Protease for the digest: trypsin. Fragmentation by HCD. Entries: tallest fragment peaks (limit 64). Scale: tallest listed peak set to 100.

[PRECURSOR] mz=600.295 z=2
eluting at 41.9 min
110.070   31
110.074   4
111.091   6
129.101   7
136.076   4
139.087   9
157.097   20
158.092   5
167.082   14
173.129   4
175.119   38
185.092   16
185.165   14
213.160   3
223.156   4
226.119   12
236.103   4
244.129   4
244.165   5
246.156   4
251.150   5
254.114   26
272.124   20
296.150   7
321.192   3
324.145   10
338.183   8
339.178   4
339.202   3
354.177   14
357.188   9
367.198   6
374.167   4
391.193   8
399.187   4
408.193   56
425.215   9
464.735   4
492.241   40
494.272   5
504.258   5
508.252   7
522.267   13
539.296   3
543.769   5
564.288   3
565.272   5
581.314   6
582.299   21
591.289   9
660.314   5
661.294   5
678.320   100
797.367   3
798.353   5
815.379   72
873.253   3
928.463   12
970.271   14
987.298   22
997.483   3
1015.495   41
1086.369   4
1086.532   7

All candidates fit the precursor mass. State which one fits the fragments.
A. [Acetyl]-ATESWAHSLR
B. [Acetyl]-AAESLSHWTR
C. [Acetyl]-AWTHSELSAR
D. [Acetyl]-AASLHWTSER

Answer D: [Acetyl]-AASLHWTSER. b and y ions that find a matching peak: 3 for A, 6 for B, 4 for C and 15 for D.

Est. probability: 99%
Fragment annotation: 110.070 = immonium H, 157.097 = a2, 158.092 = y1-NH3, 167.082 = b2-H2O, 175.119 = y1, 185.092 = b2, 223.156 = int. LH-CO, 244.129 = a3, 251.150 = int. LH, 254.114 = b3-H2O, 272.124 = b3, 296.150 = int. HW-CO, 324.145 = int. HW, 338.183 = int. SLH, 367.198 = b4-H2O, 374.167 = y3-NH3, 391.193 = y3, 399.187 = y6-H2O²⁺, 408.193 = y6²⁺, 464.735 = y7²⁺, 492.241 = y4, 494.272 = a5, 504.258 = b5-H2O, 508.252 = y8²⁺, 522.267 = b5, 543.769 = y9²⁺, 591.289 = p-H2O²⁺, 660.314 = y5-H2O, 661.294 = y5-NH3, 678.320 = y5, 797.367 = y6-H2O, 798.353 = y6-NH3, 815.379 = y6, 928.463 = y7, 997.483 = y8-H2O, 1015.495 = y8, 1086.532 = y9